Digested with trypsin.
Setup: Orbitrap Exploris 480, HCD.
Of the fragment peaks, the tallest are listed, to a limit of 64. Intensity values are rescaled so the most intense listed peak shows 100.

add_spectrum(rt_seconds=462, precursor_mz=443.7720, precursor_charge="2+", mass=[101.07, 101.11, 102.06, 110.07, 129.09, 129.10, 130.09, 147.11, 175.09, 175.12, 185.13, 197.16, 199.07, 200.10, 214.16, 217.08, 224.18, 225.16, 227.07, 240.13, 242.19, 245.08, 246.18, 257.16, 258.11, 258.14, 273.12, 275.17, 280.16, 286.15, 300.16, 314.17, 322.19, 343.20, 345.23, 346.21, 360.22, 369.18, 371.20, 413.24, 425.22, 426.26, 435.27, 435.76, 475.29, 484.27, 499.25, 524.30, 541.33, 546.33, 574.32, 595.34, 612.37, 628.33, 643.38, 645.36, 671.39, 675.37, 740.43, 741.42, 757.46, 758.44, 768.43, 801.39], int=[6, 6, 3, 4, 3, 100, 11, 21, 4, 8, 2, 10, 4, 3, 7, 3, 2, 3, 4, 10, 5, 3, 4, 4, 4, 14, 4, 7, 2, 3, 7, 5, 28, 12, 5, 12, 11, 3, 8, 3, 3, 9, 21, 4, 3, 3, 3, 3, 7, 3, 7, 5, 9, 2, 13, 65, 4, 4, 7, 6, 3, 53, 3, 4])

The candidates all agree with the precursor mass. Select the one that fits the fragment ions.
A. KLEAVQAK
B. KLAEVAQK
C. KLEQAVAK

Pick B, KLAEVAQK.

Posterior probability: 0.99
Fragment matches: y1-H2O (129.10), y6 (645.36), y7 (758.44), y1 (147.11), y2-NH3 (258.14), y3 (346.21), y1-NH3 (130.09), b6 (612.37), int AEVA (371.20), b7 (740.43), b5 (541.33), int AEV (300.16), y2 (275.17), y5 (574.32), imm Q (101.07), a1 (101.11), y7-NH3 (741.42), b2 (242.19), int LAE (314.17), b6-NH3 (595.34), y2-H2O (257.16), b5-NH3 (524.30), int AQ (200.10), b2-NH3 (225.16), imm E (102.06), int LA (185.13), y6-NH3 (628.33), b2-H2O (224.18)